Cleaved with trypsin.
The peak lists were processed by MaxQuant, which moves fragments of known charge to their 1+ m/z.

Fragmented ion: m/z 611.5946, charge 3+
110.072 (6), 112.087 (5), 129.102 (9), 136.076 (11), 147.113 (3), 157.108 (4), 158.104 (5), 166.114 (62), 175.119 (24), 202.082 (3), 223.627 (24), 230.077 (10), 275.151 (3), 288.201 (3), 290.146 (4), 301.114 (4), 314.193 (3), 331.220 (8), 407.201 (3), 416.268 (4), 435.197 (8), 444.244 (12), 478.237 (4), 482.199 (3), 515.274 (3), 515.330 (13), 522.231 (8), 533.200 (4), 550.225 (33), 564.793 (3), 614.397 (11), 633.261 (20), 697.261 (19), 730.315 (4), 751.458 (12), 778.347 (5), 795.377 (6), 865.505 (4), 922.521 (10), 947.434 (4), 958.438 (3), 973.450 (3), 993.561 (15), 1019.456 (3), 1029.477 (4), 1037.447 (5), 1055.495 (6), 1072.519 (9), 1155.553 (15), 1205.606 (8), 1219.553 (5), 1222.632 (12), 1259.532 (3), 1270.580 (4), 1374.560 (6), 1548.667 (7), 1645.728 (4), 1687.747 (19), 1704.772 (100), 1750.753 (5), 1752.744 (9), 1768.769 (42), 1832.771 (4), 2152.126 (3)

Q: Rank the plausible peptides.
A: RYDDM(+15.99)PPM(+15.99)YADDRR - very strong

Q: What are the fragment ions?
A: 112.09 imm R-NH3, 136.08 imm Y, 157.11 y1-H2O, 166.11 y2^2, 175.12 y1, 223.63 y3^2, 314.19 y2-NH3, 331.22 y2, 407.20 a3, 435.20 b3, 522.23 a4, 533.20 b4-NH3, 550.23 b4, 633.26 b5-CH4SO, 697.26 b5, 730.32 b6-CH4SO, 778.35 y6-NH3, 795.38 y6, 1072.52 y9-CH4SO, 1219.55 y10-CH4SO, 1832.77 parent

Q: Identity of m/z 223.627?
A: m/z 223.627 is due to y3^2, that is, the last 3 residues (DRR), charge 2+.

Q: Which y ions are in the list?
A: y1, y2, y3 and y6.

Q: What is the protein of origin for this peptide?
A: RNA-binding protein 4.1 isoform X1 (LOC118275408, A0A2H1V535, Spodoptera frugiperda), residues 194 to 207.

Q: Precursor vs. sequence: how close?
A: By calculation the m/z is 611.5945, which means an error of +0.1 ppm.